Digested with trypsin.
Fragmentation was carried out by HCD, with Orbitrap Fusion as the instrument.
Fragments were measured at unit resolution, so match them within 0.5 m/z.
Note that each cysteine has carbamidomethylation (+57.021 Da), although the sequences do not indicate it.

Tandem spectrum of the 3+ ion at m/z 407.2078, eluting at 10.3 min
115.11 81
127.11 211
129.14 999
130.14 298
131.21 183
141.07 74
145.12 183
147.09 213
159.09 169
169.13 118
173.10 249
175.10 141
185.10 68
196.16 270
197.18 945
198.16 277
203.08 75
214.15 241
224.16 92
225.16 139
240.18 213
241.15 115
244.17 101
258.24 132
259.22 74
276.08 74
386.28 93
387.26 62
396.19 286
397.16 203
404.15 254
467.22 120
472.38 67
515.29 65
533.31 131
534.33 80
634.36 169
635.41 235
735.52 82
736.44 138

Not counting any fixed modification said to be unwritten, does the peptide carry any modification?
The answer is no.

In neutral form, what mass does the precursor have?
It is 1218.602 Da, since (m/z − 1.00728) × 3 gives that value.

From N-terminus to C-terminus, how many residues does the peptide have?
The peptide is 11 residues long.

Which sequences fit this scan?
QIGDATTEKEK 99%

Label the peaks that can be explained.
129.14 [y1-H2O], 396.19 [b4-H2O], 404.15 [y3], 214.15 [a2], 147.09 [y1], 634.36 [y5], 225.16 [b2-NH3], 533.31 [y4], 467.22 [b5-H2O], 386.28 [y3-H2O or a4], 224.16 [b2-H2O], 735.52 [y6], 203.08 [y3++], 276.08 [y2], 515.29 [y4-H2O]